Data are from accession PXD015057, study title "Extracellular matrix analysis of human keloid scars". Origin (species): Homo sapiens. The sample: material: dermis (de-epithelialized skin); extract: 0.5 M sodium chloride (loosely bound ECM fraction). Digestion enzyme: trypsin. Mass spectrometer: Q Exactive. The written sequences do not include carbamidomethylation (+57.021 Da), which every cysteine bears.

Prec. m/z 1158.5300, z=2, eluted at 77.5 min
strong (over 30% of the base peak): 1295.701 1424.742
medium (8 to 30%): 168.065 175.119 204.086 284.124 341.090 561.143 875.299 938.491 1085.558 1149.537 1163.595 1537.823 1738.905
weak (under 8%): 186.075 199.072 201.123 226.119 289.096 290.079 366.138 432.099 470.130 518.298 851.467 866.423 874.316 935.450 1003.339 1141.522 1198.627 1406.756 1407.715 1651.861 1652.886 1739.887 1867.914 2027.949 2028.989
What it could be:
- QCCESNLEPLFSGYIETLR (prob. 0.99)
Modified residues: only the fixed ones
Elemental formula: C99H154N26O34S2
Precursor error: -4.6 ppm
Matched intensity: 69%
Bonds covered: 13 of 18
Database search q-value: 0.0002
Peak identities: 175.119 = y1, 289.096 = b2, 290.079 = int(CE), 432.099 = b3-NH3, 518.298 = y4, 561.143 = b4-NH3, 851.467 = y7, 874.316 = b7-H2O, 875.299 = b7-NH3, 938.491 = y8, 1085.558 = y9, 1149.537 = prec-H2O++, 1198.627 = y10, 1295.701 = y11, 1406.756 = y12-H2O, 1407.715 = y12-NH3, 1424.742 = y12, 1537.823 = y13, 1651.861 = y14, 1738.905 = y15, 1867.914 = y16, 2027.949 = y17